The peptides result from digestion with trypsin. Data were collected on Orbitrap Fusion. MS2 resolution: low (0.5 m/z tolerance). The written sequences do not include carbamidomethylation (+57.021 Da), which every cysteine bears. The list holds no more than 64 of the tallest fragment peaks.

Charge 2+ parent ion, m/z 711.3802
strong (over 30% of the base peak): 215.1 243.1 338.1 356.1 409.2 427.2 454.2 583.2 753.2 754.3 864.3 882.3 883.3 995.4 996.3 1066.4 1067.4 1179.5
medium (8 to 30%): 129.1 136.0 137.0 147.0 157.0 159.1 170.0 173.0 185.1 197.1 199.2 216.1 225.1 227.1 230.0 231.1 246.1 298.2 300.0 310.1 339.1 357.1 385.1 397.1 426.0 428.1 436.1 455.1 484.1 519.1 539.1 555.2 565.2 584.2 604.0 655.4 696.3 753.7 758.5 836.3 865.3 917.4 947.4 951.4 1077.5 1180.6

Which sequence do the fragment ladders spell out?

Given a precursor m/z of 711.3802 and a charge of 2+, the neutral mass equals 1420.746 Da.

Take water plus a proton (19.018) as the start and read the y series from the C-terminus:
y1 147.0: +128.0 = K/Q
y2 310.1: +163.1 = Y
y3 397.1: +87.0 = S
y4 454.2: +57.1 = G
y5 583.2: +129.0 = E
y6 696.3: +113.1 = L/I
y7 753.2: +56.9 = G
y8 882.3: +129.1 = E
y9 995.4: +113.1 = L/I
y10 1066.4: +71.0 = A
y11 1179.5: +113.1 = L/I
The whole peptide (MH+) lies 242.3 above the last y ion, matching a gap (could be E + L/I, or K/Q + N, in either order)

b series, N-terminal residue first, counted from a proton (1.007):
b2 243.1: +242.1 = a gap (could be E + L/I, or K/Q + N, in either order)
b3 356.1: +113.0 = L/I
b4 427.2: +71.1 = A

That gives [242.1 Da]LALEGLEGSY(K/Q); these steps do not settle the rest. L = Leu or Ile.

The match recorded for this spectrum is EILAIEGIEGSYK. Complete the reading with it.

242.1 Da is EI, whose residues add up to 242.127.
Peptide mass: 1420.745 Da (calculated).

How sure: 0.99
Identified fragments: y1-H2O+ = 129.1, imm. Y = 136.0, y1+ = 147.0, a2+ = 215.1, b2-H2O+ = 225.1, b2+ = 243.1, y2+ = 310.1, b3-H2O+ = 338.1, b3+ = 356.1, y3+ = 397.1, b4-H2O+ = 409.2, b4+ = 427.2, y4-H2O+ = 436.1, y4+ = 454.2, y4+ isotope = 455.1, y5-H2O+ = 565.2, y5+ = 583.2, y5+ isotope = 584.2, y6+ = 696.3, y7+ = 753.2, y8+ = 882.3, y8+ isotope = 883.3, y9+ = 995.4, y9+ isotope = 996.3, y10+ = 1066.4, y10+ isotope = 1067.4, y11+ = 1179.5, y11+ isotope = 1180.6